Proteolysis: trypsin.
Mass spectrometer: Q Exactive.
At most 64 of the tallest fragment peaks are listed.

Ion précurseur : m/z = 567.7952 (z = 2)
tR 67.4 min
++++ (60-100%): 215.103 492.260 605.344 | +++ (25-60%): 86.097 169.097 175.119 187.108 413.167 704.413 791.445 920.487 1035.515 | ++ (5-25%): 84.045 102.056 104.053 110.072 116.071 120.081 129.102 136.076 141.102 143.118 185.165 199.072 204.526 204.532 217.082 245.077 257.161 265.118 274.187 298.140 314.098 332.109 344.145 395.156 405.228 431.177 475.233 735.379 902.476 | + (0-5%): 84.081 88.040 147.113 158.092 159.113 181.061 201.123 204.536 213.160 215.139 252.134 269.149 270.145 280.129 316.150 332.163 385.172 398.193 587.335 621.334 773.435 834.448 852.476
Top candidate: VDESVLSMVR
Conf.: 0.99
Elemental formula: C47H83N13O17S
Monoisotopic mass: 1133.5751 Da
Error: +0.7 ppm
Matched intensity: 82%
Backbone bonds with an ion: 9 of 9
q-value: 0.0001
Order not fixed by the main ion series: none
Peak identities: 84.05 -> E-H2O immonium | 86.10 -> L/I immonium | 88.04 -> D immonium | 102.06 -> E immonium | 104.05 -> M immonium | 158.09 -> y1-NH3 | 175.12 -> y1 | 185.17 -> int VL-CO | 187.11 -> a2 | 199.07 -> int ES-H2O | 201.12 -> int LS | 213.16 -> int VL | 215.10 -> b2 | 217.08 -> int ES | 245.08 -> int DE | 257.16 -> y2-NH3 | 274.19 -> y2 | 314.10 -> int DES-H2O | 316.15 -> a3 | 332.11 -> int DES | 332.16 -> int LSM | 344.15 -> b3 | 405.23 -> y3 | 413.17 -> b4-H2O | 431.18 -> b4 | 475.23 -> y4-NH3 | 492.26 -> y4 | 587.34 -> y5-H2O | 605.34 -> y5 | 704.41 -> y6 | 773.44 -> y7-H2O | 791.45 -> y7 | 902.48 -> y8-H2O | 920.49 -> y8 | 1035.52 -> y9